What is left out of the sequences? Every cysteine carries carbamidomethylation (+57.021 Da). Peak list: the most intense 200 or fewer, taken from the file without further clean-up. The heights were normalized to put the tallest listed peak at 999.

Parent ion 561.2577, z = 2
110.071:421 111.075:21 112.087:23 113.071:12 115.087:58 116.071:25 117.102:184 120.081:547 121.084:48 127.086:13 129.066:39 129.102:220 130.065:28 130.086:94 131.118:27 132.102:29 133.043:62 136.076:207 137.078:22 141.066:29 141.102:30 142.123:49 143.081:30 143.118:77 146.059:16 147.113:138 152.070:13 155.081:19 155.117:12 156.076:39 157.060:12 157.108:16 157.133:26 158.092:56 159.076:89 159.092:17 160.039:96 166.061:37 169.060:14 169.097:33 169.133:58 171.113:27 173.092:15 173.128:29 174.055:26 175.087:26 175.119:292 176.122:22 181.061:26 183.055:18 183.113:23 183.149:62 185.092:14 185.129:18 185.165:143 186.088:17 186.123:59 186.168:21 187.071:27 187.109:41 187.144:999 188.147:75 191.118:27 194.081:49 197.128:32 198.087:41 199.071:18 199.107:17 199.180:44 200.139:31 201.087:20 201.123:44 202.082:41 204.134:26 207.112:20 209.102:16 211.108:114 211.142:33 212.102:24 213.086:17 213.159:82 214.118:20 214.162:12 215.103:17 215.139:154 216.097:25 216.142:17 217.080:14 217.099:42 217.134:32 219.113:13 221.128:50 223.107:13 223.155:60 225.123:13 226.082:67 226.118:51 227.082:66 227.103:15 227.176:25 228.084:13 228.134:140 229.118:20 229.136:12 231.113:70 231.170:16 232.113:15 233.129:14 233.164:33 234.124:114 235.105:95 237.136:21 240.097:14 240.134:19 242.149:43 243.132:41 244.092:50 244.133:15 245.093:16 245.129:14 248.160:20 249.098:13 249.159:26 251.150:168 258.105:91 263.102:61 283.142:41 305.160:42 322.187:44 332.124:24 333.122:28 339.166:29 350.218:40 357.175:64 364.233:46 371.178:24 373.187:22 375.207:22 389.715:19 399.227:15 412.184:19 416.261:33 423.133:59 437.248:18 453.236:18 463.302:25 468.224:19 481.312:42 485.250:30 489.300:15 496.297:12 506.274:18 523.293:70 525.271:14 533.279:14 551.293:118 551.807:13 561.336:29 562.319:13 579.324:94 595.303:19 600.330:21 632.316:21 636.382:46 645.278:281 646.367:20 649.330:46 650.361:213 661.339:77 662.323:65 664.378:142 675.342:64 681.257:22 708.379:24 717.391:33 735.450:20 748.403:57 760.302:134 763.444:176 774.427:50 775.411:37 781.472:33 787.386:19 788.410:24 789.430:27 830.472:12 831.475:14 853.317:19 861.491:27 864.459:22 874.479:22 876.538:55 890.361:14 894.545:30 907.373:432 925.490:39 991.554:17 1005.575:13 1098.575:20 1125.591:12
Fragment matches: immonium R-NH3 (112.087); immonium F (120.081); immonium F+i (121.084); immonium C(cam) (133.043); immonium Y (136.076); immonium Y+i (137.078); y1-H2O (157.108); y1-NH3 (158.092); y1 (175.119); y1+i (176.122); a2 (187.144); a2+i (188.147); b2-H2O (197.128); b2 (215.139); b2+i (216.142); y2-NH3 (305.160); y2 (322.187); internal FDC (423.133); y3-NH3 (468.224); y3 (485.250); y4 (645.278); y5 (760.302); y6-NH3 (890.361); y6 (907.373)
Putative IDs:
* TIFDCYFR [0.99]
Mods: only the fixed ones | Molecular formula: C52H72N12O14S | Precursor error: -0.3 ppm | Explained intensity: 33% | Cleavages seen: 6 of 7 | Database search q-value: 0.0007

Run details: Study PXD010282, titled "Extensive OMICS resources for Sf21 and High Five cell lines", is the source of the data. Organisms in this study: Spodoptera frugiperda and Trichoplusia ni. Digest: trypsin. Fragments with a clear isotope pattern were recalculated as singly charged ions.